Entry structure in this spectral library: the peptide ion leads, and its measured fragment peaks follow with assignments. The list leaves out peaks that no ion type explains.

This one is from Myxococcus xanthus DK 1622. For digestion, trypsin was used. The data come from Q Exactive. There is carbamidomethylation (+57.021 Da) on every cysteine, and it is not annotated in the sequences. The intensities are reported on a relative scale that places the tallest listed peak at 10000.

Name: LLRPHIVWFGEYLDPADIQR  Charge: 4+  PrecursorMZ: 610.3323
169.097 546 internal PA; 175.119 1466 y1; 201.124 594 internal LD-CO; 229.118 948 internal LD; 284.123 837 internal DPA
286.153 599 y2-NH3; 334.139 831 internal FGE; 350.193 5859 y6++; 383.277 801 b3; 392.182 839 internal YLD
415.275 1120 b7++; 416.261 2357 y3; 508.314 1421 b8++; 531.289 3086 y4; 581.847 1428 b9++
602.326 3394 y5; 617.391 978 b5; 674.880 4749 b11++; 699.378 10000 y6; 730.479 1326 b6
756.409 914 b12++; 801.547 526 a7; 814.406 2355 y7; 829.542 2837 b7; 1015.624 1356 b8
1348.751 889 b11
Match confidence: confident, 99%

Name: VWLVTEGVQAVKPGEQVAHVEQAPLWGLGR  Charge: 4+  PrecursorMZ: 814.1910
258.161 4546 a2; 286.155 10000 b2; 399.240 3472 b3; 681.865 907 y12++; 798.463 2240 y7
842.788 1350 y24+++; 869.498 1089 y8; 919.499 2844 y26+++; 952.521 2096 y27+++; 972.508 4509 y18++
990.209 3455 y28+++; 997.568 1221 y9; 1036.558 2073 y19++; 1086.088 928 y20++; 1086.585 1556 y20++ 13C
1121.587 1393 y21++; 1126.605 2544 y10; 1185.643 1042 y22++; 1225.662 1454 y11
Match confidence: confident, 99%

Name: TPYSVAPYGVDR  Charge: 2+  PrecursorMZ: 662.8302
136.076 8379 imm. Y; 171.113 5566 a2; 175.119 5693 y1; 199.108 3643 b2; 233.129 3403 internal PY-CO
251.104 589 internal YS; 258.144 341 internal SVA; 261.123 2096 internal PY; 330.145 1183 internal PYS-H2O; 332.160 1239 internal APY
344.161 928 b3-H2O; 348.155 1594 internal PYS; 353.679 850 y6++; 362.171 1730 b3; 417.212 374 internal PYGV
421.208 337 a4; 429.213 760 y4-NH3; 431.192 2561 b4-H2O; 449.203 2207 b4; 520.275 667 a5
530.262 1655 b5-H2O; 548.272 624 b5; 601.297 604 b6-H2O; 609.296 635 y5; 612.304 646 y11++
653.823 356 parent-H2O++; 689.325 656 y6-NH3; 706.352 10000 y6; 777.389 8452 y7; 876.458 3909 y8
963.489 7715 y9; 1126.556 4697 y10
Match confidence: confident, 99%

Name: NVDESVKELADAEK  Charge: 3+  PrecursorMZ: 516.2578
129.102 5239 y1-H2O; 130.086 1774 y1-NH3; 147.113 2791 y1; 159.113 547 internal SV-CO; 169.097 2927 internal SV-H2O
186.124 10000 a2; 187.072 444 internal AD; 187.108 833 internal SV; 214.118 1339 b2; 217.082 1191 internal ES
245.077 1613 internal DE; 258.145 1261 y2-H2O; 276.155 897 y2; 314.098 1367 internal DES-H2O; 332.109 1083 internal DES
347.192 2588 y3; 452.243 1160 y8++; 462.219 1700 y4; 501.775 436 y9++; 533.257 2676 y5
545.292 1334 y10++; 600.809 1368 y11-H2O++; 609.815 1508 y11++; 646.340 1803 y6; 658.324 454 y12-H2O++
658.819 575 y12-NH3++; 667.327 4551 y12++; 716.863 593 y13++; 757.372 829 y7-H2O; 775.383 2476 y7
903.477 1981 y8; 1089.571 442 y10
Match confidence: confident, 99%